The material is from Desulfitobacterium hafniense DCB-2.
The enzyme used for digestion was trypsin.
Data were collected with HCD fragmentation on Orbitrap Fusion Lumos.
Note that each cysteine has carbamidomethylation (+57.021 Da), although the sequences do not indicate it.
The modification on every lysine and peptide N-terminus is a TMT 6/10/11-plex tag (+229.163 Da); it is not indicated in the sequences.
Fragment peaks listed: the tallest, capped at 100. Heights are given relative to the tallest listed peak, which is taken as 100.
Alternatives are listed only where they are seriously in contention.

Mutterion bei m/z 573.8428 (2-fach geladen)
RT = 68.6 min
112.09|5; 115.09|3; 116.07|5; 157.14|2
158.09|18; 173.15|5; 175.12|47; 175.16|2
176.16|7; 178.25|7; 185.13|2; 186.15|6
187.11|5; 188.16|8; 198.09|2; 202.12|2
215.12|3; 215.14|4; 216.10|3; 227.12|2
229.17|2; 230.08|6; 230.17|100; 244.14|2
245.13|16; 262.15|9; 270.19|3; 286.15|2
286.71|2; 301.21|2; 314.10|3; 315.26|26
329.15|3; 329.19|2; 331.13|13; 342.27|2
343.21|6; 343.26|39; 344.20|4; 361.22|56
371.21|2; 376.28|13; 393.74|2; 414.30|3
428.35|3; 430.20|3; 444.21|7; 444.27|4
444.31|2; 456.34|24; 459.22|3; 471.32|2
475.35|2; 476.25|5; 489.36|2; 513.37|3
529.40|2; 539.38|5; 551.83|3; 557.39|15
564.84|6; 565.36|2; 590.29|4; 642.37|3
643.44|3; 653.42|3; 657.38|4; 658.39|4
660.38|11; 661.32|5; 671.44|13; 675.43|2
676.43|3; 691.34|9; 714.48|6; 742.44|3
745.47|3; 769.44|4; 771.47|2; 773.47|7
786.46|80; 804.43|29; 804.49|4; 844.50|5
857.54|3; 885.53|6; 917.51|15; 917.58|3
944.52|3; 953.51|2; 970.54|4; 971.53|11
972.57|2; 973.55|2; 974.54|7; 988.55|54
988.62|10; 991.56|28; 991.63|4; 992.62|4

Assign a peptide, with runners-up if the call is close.
LTESLAAGR 99%

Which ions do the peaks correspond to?
  175.12 y1
  804.43 y8
  343.26 b1
  444.31 b2
  660.38 b4
  773.47 b5
  844.50 b6
  972.57 b8
  158.09 y1-NH3
  215.12 y2-NH3
  286.15 y3-NH3
  642.37 b4-H2O
  315.26 a1
  745.47 a5
  564.84 precursor-H2O^2
  112.09 Imm-R-NH3
  230.17 cleaved tag